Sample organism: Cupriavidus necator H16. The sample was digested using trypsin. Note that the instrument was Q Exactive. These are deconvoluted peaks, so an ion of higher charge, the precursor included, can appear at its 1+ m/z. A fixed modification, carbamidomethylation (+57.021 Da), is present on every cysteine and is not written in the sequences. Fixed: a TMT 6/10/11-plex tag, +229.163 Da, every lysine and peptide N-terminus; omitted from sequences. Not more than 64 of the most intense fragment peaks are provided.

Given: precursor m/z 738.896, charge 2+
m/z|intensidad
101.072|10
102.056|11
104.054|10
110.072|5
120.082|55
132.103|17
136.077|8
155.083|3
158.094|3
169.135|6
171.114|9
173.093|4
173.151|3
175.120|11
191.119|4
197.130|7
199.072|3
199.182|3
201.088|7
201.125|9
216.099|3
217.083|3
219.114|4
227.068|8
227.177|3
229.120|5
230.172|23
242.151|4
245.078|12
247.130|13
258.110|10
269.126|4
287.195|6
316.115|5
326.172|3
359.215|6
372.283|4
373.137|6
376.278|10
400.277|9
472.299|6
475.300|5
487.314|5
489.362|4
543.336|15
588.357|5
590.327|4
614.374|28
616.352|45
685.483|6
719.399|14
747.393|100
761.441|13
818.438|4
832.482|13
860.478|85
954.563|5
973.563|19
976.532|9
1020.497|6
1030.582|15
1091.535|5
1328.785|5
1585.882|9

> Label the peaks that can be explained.
132.10 (y1 +L) | 247.13 (y2 +D) | 287.20 (b1 +G) | 400.28 (b2 +I) | 487.31 (b3 +S) | 616.35 (b4 +E) | 747.39 (b5 +M) | 860.48 (b6 +L) | 973.56 (b7 +L) | 1030.58 (b8 +G) | 229.12 (y2-18) | 372.28 (a2) | 588.36 (a4) | 719.40 (a5) | 832.48 (a6) | 171.11 (internal LG) | 173.09 (internal AE-28) | 199.07 (internal SE-18) | 199.18 (internal LL-28) | 201.09 (internal AE) | 201.13 (internal IS) | 217.08 (internal SE) | 227.07 (internal ED-18) | 227.18 (internal LL) | 242.15 (internal LGA) | 245.08 (internal ED) | 258.11 (internal GAE) | 316.12 (internal AED) | 373.14 (internal GAED) | 102.06 (immonium E) | 104.05 (immonium M) | 230.17 (cleaved tag)

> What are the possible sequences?
GISEMLLGAEDL
Confidence in the match: 0.99

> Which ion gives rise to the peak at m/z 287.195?
Assignment for m/z 287.195: b1, i.e. the first residue (G), charge 1+.

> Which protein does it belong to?
Acetolactate synthase (E6A55_05240, A0AAE6DFF6), residues 576 to 587 (not unique: other genes encoding it, 1).